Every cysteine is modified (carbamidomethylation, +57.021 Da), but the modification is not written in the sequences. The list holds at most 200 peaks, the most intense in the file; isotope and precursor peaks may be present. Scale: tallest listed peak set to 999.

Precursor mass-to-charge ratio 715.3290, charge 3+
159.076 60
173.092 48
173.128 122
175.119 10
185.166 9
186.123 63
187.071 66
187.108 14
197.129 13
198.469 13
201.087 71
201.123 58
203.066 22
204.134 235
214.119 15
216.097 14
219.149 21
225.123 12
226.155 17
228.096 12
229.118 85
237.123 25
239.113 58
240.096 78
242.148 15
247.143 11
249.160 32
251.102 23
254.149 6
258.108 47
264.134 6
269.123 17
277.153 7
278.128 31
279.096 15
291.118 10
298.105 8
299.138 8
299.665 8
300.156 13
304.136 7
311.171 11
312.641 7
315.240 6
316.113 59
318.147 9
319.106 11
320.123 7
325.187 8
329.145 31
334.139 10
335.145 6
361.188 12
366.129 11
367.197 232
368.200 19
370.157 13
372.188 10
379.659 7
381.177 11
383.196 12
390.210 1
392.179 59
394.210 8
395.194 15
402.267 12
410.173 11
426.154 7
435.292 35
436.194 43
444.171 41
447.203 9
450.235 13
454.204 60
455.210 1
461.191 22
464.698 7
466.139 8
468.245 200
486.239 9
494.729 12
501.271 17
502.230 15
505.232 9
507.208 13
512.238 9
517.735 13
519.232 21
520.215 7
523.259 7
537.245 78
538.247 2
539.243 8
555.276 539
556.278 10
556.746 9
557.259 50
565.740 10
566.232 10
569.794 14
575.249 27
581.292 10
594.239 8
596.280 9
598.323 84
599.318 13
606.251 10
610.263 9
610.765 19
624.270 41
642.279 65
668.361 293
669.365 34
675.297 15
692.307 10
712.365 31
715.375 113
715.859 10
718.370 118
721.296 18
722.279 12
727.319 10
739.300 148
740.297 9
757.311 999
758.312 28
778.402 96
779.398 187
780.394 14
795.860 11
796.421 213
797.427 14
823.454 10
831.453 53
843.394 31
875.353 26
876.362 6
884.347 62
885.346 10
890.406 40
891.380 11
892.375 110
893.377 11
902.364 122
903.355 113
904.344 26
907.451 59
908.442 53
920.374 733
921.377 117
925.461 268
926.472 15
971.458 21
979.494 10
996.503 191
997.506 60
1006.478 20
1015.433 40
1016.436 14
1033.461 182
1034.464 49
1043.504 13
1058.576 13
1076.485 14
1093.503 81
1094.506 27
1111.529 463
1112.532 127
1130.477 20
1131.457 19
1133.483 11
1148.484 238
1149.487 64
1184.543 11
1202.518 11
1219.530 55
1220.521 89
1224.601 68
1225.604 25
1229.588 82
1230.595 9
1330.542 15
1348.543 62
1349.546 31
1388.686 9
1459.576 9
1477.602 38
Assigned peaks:
- internal-DA-CO, 159.08
- internal-AE-CO, 173.09
- internal-LS-CO, 173.13
- y2-H2O, 186.12
- internal-DA, 187.07
- y2-NH3, 187.11
- internal-AE, 201.09
- internal-LS, 201.12
- internal-SD, 203.07
- y2, 204.13
- internal-TN, 216.10
- internal-LD, 229.12
- b2, 239.11
- internal-EQ-H2O, 240.10
- internal-QL, 242.15
- internal-YL-CO, 249.16
- internal-DY-CO, 251.10
- internal-EQ, 258.11
- b5-H2O++, 269.12
- internal-YL, 277.15
- b5++, 278.13
- internal-DY, 279.10
- internal-DAE-H2O, 298.11
- internal-LDA, 300.16
- b6-H2O++, 312.64
- internal-DAE, 316.11
- internal-AEQ, 329.15
- internal-SDY, 366.13
- y3, 367.20
- y3 isotope, 368.20
- b7-H2O++, 370.16
- internal-DYL, 392.18
- b4-H2O, 436.19
- internal-DAEQ, 444.17
- y4-H2O, 450.24
- b4, 454.20
- b4 isotope, 455.21
- y4, 468.25
- internal-DYLD, 507.21
- b5-H2O, 537.25
- b5-H2O isotope, 538.25
- y5, 555.28
- y5 isotope, 556.28
- b10-H2O++, 565.74
- b10-NH3++, 566.23
- b11++, 610.26
- b6-H2O, 624.27
- b6, 642.28
- y6, 668.36
- y6 isotope, 669.37
- b7-H2O, 739.30
- b7, 757.31
- b7 isotope, 758.31
- y7-H2O, 778.40
- y7-NH3, 779.40
- y7, 796.42
- y7 isotope, 797.43
- a8, 892.38
- a8 isotope, 893.38
- b8-H2O, 902.36
- b8-NH3, 903.36
- y8-H2O, 907.45
- y8-NH3, 908.44
- b8, 920.37
- b8 isotope, 921.38
- y8, 925.46
- y8 isotope, 926.47
- y9, 996.50
- y9 isotope, 997.51
- b9, 1033.46
- b9 isotope, 1034.46
- y10, 1111.53
- y10 isotope, 1112.53
- b10-H2O, 1130.48
- b10-NH3, 1131.46
- b10, 1148.48
- b10 isotope, 1149.49
- b11, 1219.53
- y11, 1224.60
- y11 isotope, 1225.60
- b12-H2O, 1330.54
Assignment: HTNTTSDYLDAEQLSTYGK (99%)
Modified residues: none
Theoretical neutral mass: 2142.9706 Da
Precursor mass error: -2.5 ppm
Matched intensity: 79%
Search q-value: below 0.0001
Organism: Sordaria macrospora
Measured neutral mass: 2142.965 Da
Residues the ladder does not order: H1-T2, N3-T4, G18-K19

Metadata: The biological source of the sample is Sordaria macrospora. Sample conditions: strain: R19027 (wild type); genotype: wild type; genome: PRJNA391581; material: mycelium; time: 7 days; medium: BMM liquid medium; method: trypsin digestion, pH 8. Proteolysis: trypsin.